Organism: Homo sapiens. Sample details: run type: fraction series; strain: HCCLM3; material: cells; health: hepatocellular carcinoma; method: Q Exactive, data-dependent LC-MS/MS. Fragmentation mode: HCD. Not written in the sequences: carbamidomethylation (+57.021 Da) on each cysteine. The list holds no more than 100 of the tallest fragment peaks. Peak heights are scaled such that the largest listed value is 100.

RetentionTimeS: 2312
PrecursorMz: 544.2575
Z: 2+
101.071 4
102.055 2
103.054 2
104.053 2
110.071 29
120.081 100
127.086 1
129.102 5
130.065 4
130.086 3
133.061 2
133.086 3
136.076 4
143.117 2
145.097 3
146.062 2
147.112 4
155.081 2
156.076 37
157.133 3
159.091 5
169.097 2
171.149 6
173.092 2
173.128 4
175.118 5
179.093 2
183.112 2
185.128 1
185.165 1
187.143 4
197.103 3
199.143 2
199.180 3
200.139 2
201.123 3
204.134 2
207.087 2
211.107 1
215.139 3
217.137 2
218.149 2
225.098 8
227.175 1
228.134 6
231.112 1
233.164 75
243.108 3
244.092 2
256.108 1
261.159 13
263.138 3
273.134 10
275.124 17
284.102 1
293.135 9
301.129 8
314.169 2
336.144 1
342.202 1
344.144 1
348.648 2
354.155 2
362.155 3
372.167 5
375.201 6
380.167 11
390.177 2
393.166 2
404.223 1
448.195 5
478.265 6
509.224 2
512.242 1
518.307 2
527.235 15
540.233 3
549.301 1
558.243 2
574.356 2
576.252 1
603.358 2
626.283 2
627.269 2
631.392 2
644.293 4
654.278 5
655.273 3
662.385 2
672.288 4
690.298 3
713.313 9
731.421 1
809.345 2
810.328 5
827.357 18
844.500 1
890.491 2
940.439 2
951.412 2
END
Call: FINWFSHH
Confidence in the match: confident, 99%
Elemental formula: C54H66N14O11 | Theoretical neutral mass: 1086.5035 Da | Bonds covered: 7 of 7 | Source protein: Nuclear cap-binding protein subunit 1 (NCBP1, Q09161) | Protein positions: 413-420 | Precursor neutral mass: 1086.500 Da | Stretches of unproven order: none
Fragment assignments: imm F (120.08), a2 (233.16), y1 (156.08), imm H (110.07), y6 (827.36), y2-H2O (275.12), y4 (527.24), b2 (261.16), y3 (380.17), internal NW-CO (273.13), y5 (713.31), y2 (293.14), internal SH (225.10), internal NW (301.13), b3 (375.20), internal IN (228.13), internal FSH (372.17), imm W (159.09), y6-NH3 (810.33), internal NWF (448.20), y3-H2O (362.16), internal SH-CO (197.10), internal FSH-H2O (354.16), y7 (940.44), internal IN-CO (200.14), y6-H2O (809.35), internal WFSH (558.24), y4-H2O (509.22), internal SH-H2O (207.09)